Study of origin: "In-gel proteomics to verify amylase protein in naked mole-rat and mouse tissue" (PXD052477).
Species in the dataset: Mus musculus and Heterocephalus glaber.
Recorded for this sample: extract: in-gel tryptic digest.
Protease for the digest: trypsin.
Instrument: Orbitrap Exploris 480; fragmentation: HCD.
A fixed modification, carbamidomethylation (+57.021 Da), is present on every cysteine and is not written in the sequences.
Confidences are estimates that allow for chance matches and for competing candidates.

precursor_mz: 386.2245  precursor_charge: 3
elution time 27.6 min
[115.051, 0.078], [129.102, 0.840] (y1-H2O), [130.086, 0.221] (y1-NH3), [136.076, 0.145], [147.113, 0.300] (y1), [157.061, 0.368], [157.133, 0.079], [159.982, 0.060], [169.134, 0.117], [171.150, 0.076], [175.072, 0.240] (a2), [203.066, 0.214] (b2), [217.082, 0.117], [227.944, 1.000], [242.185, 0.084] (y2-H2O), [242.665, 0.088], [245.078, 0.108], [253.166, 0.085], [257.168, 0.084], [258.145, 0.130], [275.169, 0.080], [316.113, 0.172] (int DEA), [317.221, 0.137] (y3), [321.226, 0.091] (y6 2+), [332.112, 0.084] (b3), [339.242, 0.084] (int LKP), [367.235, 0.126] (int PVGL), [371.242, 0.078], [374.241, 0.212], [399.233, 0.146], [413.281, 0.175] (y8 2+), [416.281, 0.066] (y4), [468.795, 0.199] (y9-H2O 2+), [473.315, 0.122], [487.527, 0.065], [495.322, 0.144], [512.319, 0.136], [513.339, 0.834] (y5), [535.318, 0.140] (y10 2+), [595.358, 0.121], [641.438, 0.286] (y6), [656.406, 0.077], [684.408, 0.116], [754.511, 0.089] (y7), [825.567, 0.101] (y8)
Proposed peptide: SDEALKPVGLK (secure, 99%)
Mods: none
Calculated monoisotopic mass: 1155.6499 Da
Mass error: +1.5 ppm
Precursor neutral mass: 1155.652 Da